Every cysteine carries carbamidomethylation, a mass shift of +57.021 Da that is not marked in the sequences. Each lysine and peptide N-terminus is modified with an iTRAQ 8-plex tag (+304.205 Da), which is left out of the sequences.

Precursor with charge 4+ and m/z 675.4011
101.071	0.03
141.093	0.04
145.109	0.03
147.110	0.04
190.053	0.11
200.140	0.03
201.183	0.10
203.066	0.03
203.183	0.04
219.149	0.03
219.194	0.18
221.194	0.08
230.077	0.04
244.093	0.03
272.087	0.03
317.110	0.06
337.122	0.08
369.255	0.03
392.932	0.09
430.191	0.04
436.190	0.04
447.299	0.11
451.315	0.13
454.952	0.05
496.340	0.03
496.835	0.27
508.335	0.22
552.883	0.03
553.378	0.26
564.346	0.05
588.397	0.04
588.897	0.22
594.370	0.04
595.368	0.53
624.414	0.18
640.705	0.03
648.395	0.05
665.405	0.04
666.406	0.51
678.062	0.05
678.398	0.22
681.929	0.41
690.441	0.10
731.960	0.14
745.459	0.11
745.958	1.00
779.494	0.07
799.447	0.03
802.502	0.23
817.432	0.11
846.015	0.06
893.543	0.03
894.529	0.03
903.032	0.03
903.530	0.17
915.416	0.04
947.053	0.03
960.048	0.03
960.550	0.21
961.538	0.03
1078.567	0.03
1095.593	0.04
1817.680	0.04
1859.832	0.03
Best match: GKVVIAADQISDNLASGK
Confidence: 98%
Calculated monoisotopic mass: 2697.5793 Da
Cleavages seen: 15 of 17
Residues whose order the peaks leave open: G1-V3
Fragment annotation:
* 101.071 = imm Q
* 203.066 = internal SD
* 230.077 = internal DN
* 244.093 = internal DQ
* 317.110 = internal SDN
* 430.191 = internal ISDN
* 447.299 = b3++
* 451.315 = y1+
* 496.835 = b4++
* 508.335 = y2+
* 553.378 = b5++
* 588.897 = b6++
* 595.368 = y3+
* 624.414 = b7++
* 648.395 = y4-H2O+
* 666.406 = y4+
* 681.929 = b8++
* 745.958 = b9++
* 779.494 = y5+
* 802.502 = b10++
* 846.015 = b11++
* 893.543 = y6+
* 894.529 = b12-H2O++
* 903.530 = b12++
* 960.550 = b13++
* 1078.567 = y8-NH3+
* 1095.593 = y8+

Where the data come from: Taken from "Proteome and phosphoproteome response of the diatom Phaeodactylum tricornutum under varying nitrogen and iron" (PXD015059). Biological source: Phaeodactylum tricornutum. Recorded for this sample: material: cells; fraction: fraction 3. Acquisition instrument: LTQ Orbitrap Velos.